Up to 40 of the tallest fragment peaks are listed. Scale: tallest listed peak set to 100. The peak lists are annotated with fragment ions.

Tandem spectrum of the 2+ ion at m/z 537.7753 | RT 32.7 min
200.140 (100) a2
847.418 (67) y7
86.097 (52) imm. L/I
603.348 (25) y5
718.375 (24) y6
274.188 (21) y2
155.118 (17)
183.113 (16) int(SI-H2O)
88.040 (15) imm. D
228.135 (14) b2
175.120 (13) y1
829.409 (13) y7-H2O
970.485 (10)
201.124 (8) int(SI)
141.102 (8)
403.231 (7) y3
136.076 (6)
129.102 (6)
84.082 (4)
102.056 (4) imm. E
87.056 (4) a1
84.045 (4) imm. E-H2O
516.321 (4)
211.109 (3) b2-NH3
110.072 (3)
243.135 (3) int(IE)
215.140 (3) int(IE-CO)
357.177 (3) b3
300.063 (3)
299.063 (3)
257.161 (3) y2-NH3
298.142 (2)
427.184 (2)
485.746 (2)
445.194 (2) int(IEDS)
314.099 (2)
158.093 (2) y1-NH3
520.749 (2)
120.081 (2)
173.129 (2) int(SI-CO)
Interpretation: NIEDSIEVR
P(correct): 0.99
Other candidates: none close
Modified residues: none | Formula: C44H75N13O18 | Calculated monoisotopic mass: 1073.5353 Da | Protein: U3 small nucleolar ribonucleoprotein protein IMP4 (FUG_LOCUS179093, A0A2H3GV67) | Position in protein: 233-241 | Organism: Gibberella zeae | Precursor neutral mass: 1073.536 Da | Order not shown by the fragments: N1-I2, S5-I6

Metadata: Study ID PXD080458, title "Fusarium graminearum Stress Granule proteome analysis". The sample comes from Fusarium graminearum. Experimental condition: extract: stress granule-enriched fraction. Proteins were digested with trypsin. MS instrument: Q Exactive.